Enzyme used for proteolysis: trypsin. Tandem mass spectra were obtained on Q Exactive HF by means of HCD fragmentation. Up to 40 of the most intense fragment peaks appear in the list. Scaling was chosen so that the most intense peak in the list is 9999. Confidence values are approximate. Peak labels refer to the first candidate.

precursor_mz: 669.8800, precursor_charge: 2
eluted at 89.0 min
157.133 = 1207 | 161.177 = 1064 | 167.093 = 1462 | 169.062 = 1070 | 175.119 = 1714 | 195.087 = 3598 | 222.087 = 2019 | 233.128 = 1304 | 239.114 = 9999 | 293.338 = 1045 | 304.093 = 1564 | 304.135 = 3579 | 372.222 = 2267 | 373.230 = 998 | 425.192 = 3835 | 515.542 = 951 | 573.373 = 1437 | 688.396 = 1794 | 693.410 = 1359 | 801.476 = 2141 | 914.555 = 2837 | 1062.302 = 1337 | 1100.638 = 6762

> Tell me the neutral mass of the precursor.
1337.745 Da; that is (m/z − 1.00728) times 2.

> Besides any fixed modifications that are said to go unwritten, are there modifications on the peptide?
No.

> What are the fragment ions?
  175.119 y1
  239.114 b2
  425.192 b3
  573.373 y5
  688.396 y6
  801.476 y7
  914.555 y8
  1100.638 y9

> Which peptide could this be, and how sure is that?
THWLLDLITAR (very high)

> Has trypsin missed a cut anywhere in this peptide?
No site was missed.

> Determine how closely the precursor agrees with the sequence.
Compared with the calculated m/z (669.8801), the error amounts to -0.1 ppm.